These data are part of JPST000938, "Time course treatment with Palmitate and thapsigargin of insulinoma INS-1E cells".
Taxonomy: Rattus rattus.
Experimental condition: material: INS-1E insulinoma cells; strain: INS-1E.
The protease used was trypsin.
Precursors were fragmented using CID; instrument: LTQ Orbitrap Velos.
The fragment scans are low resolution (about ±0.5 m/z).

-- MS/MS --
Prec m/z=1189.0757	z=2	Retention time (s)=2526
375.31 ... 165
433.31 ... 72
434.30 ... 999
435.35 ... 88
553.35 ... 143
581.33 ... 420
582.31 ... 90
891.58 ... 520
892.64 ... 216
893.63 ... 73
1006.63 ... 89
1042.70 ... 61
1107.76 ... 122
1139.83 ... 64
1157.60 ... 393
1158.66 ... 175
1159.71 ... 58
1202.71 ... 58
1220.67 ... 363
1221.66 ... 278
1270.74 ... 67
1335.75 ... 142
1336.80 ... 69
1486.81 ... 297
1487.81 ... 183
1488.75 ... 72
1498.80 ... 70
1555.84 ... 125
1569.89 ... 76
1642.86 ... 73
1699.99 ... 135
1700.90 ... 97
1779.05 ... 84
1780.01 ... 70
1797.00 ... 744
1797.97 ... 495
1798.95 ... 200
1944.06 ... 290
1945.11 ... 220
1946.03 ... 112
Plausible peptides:
  (itraq8)-EFPGSGYDLTDTTQADLSR, high
Molecular formula: C95[13C]7H157N26[15N]O38; Monoisotopic mass: 2376.1388 Da; Precursor error: -0.8 ppm; Matched intensity: 91%; Bonds covered: 12 of 18; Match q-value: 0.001; Measured neutral mass: 2376.137 Da; Order not fixed by the main ion series: T12-D16, L17-R19
Assignments: y3 375.31 | b1 434.30 | b1 isotope 435.35 | a2 553.35 | b2 581.33 | b2 isotope 582.31 | y8 891.58 | y8 isotope 892.64 | y9 1006.63 | b7 1042.70 | y10 1107.76 | b8-H2O 1139.83 | b8 1157.60 | b8 isotope 1158.66 | y11-H2O 1202.71 | y11 1220.67 | y11 isotope 1221.66 | b9 1270.74 | y12 1335.75 | y12 isotope 1336.80 | b11 1486.81 | b11 isotope 1487.81 | y13 1498.80 | y14 1555.84 | b12-H2O 1569.89 | y15 1642.86 | y16 1699.99 | y16 isotope 1700.90 | y17 1797.00 | y17 isotope 1797.97 | y18 1944.06 | y18 isotope 1945.11